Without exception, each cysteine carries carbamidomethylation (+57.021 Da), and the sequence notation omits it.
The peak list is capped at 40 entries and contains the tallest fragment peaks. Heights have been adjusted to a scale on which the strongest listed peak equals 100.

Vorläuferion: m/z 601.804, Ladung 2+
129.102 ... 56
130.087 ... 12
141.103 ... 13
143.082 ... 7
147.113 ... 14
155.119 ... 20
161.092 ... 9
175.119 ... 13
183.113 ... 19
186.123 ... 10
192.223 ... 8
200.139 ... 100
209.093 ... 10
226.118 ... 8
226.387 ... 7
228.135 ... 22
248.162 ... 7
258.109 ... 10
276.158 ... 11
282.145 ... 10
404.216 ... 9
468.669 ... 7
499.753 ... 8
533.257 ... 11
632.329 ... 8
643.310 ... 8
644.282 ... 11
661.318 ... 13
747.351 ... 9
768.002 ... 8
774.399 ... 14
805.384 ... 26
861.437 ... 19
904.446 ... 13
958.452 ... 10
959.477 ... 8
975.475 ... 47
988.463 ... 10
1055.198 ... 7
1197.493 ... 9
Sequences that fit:
* NINSLQEQEK (0.99)
Mods: none | Matched intensity: 59% | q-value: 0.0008 | Precursor neutral mass: 1201.593 Da | Stretches of unproven order: N1-I2
Peak identities: a2 200.139; y1-H2O 129.102; y8 975.475; b2 228.135; y7 861.437; y1 147.113; y6 774.399; y5 661.318; y1-NH3 130.087; y2 276.158; y5-NH3 644.282; y4 533.257; internal QE 258.109; y8-NH3 958.452; y3 404.216; y5-H2O 643.310

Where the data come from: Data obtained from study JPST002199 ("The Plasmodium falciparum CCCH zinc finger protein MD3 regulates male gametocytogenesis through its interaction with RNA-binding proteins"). Recorded for this sample: organism: Plasmodium falciparum. The proteins had been digested by trypsin. Dissociation method: HCD.